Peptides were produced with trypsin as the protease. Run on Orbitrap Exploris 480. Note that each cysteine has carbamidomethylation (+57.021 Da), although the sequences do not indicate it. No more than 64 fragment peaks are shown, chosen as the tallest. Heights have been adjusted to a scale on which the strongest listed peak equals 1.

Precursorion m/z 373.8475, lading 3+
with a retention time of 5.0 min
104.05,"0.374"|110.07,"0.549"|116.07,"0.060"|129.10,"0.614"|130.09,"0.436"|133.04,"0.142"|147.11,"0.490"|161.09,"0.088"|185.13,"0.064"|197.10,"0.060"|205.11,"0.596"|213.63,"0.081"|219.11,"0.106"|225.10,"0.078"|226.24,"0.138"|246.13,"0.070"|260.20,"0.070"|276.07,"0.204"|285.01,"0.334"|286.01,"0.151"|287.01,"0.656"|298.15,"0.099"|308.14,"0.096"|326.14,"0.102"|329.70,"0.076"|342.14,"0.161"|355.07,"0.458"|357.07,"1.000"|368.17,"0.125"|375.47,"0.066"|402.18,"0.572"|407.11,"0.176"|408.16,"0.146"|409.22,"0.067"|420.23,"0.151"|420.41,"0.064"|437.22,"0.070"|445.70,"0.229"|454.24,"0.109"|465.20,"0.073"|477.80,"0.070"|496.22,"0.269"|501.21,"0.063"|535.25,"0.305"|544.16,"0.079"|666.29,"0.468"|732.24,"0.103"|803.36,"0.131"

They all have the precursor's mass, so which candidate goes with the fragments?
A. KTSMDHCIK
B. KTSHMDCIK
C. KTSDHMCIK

The answer is B. Matched b and y fragment ions: 7 for A, 10 for B and 7 for C.

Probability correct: 0.99
Peak labels: 104.05 [Imm-M] | 110.07 [Imm-H] | 129.10 [y1-H2O] | 130.09 [y1-NH3] | 133.04 [Imm-C(cam)] | 147.11 [y1] | 197.10 [internal SH-CO] | 219.11 [b4-NH3^2+] | 225.10 [internal SH] | 260.20 [y2] | 276.07 [internal DC] | 308.14 [internal TSH-H2O] | 326.14 [internal TSH] | 342.14 [b6-NH3^2+] | 368.17 [parent-NH3^3+] | 402.18 [y6^2+] | 407.11 [internal MDC] | 420.23 [y3] | 437.22 [b4-NH3] | 445.70 [y7^2+] | 454.24 [b4] | 496.22 [y8^2+] | 535.25 [y4] | 544.16 [internal HMDC] | 666.29 [y5] | 803.36 [y6]